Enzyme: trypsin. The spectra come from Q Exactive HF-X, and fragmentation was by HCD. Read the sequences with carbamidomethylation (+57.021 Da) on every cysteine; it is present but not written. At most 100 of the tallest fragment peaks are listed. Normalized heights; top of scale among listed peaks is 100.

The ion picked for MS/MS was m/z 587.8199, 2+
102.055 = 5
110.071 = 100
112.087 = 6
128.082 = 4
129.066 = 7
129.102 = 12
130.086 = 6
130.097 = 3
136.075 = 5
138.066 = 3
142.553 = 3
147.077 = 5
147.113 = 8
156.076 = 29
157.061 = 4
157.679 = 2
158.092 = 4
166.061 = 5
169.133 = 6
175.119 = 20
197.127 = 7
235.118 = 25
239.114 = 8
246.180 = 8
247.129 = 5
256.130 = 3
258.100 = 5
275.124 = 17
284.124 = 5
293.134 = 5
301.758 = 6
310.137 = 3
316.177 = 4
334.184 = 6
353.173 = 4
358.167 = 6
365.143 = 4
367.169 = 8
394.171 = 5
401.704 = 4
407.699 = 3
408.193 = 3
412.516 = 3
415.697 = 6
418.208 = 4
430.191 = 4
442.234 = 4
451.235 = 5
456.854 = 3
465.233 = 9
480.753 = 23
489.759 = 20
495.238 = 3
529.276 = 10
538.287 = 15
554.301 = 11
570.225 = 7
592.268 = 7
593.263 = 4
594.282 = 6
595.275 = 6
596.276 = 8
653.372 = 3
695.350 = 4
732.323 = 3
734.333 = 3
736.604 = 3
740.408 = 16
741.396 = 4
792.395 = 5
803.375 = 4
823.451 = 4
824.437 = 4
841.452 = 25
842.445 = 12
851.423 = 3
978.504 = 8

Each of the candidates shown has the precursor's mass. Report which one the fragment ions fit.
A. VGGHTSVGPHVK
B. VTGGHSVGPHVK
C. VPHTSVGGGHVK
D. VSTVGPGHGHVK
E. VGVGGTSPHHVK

The answer is C. The b and y ions that match come to 6 for A, 6 for B, 13 for C, 5 for D and 5 for E.

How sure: 0.99
Explained peaks:
110.071 immonium H
841.452 y9
235.118 PH internal
480.753 y10-H2O^2
489.759 y10^2
740.408 y8
538.287 y11^2
129.102 y1-H2O
554.301 y6
529.276 y11-H2O^2
465.233 b10^2
239.114 HT internal
246.180 y2
978.504 y10
147.113 y1
197.127 b2
334.184 b3
169.133 a2
130.086 y1-NH3
792.395 b9
316.177 b3-H2O
823.451 y9-H2O
824.437 y9-NH3
653.372 y7